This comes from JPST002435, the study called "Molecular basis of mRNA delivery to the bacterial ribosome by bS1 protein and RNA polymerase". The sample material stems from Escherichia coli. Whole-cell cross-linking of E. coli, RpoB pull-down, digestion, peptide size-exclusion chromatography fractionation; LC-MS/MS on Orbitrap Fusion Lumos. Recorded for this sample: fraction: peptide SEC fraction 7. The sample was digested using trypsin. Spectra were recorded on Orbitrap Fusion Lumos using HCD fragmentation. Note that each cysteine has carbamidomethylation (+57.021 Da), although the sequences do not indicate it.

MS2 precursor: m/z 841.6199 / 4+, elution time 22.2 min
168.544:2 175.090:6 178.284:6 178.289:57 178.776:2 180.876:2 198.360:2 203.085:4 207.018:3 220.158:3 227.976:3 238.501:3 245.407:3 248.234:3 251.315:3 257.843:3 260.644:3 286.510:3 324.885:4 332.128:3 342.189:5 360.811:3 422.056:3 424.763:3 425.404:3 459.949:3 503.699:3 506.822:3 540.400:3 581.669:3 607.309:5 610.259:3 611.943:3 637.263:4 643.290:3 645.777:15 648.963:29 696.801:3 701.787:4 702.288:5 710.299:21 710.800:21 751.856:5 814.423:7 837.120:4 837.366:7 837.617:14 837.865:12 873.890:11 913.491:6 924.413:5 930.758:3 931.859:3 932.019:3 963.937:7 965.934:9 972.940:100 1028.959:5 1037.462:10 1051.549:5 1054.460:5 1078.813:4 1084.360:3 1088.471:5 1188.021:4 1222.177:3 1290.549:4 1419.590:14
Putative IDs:
* MAEENKWTDNAEPTEDSSDYHVTTSQHAR[+14.0157] | doubtful, 35%
Neutral mass: 3362.450 Da
Annotation: 814.423 (y7), 913.491 (y8), 607.309 (y10^2+), 751.856 (y13^2+), 873.890 (y15^2+), 924.413 (y16^2+), 972.940 (y17^2+), 648.963 (y17^3+), 1037.462 (y18^2+), 1054.460 (y27^3+), 203.085 (b2), 332.128 (b3), 610.259 (b10^2+), 1290.549 (b11), 645.777 (b11^2+), 1419.590 (b12), 710.299 (b12^2+), 963.937 (y17-H2O^2+), 637.263 (b11-NH3^2+), 701.787 (b12-NH3^2+), 175.090 (a2), 837.120 (parent-H2O^4+), 837.366 (parent-NH3^4+), 702.288 (b12-NH3^2+ 13C), 710.800 (b12^2+ 13C), 837.617 (parent-NH3^4+ 13C), 837.865 (parent-NH3^4+ 13C2)